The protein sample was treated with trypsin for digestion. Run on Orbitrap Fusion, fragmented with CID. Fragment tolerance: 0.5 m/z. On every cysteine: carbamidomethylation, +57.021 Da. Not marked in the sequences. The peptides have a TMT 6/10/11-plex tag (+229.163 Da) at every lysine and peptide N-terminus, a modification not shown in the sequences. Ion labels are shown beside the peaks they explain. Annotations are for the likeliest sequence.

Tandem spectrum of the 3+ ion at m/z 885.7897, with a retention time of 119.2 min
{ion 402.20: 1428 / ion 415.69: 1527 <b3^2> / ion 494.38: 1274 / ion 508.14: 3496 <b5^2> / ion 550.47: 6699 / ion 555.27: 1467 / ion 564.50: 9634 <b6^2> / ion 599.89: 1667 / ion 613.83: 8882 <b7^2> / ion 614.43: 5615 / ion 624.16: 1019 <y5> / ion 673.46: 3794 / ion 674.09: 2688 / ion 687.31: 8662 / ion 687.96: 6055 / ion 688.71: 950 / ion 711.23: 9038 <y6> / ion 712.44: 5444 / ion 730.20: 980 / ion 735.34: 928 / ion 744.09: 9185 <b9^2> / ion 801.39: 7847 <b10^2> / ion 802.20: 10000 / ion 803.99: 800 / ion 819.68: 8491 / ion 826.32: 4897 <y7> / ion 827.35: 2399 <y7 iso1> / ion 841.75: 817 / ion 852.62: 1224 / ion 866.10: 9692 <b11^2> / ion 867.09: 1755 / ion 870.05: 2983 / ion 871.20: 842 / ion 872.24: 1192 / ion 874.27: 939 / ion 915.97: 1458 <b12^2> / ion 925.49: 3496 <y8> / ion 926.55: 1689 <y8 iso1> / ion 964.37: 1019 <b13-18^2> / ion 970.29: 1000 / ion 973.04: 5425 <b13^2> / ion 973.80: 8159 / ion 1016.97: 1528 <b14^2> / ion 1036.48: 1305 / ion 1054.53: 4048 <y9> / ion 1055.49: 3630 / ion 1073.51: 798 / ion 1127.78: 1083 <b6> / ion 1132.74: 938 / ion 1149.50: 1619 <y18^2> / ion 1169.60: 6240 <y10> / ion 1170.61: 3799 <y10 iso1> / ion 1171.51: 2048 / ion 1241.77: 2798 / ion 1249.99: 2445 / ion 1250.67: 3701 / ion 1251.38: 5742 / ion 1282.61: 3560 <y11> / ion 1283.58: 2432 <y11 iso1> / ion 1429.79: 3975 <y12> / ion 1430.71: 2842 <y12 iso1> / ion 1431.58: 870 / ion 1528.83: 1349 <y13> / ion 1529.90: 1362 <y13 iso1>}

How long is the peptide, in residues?
Residue count: 19.

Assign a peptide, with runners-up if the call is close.
* ENKPSIVFIDEVDSMCSAR	almost certain

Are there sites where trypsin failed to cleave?
No missed sites.

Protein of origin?
Vacuolar protein sorting-associated protein 4A (PAPYR_3255, A0ABQ8UQ55), residues 218 to 236.

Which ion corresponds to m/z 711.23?
The identity of the m/z 711.23 peak is y6: the last 6 residues (SMCSAR), charge 1+.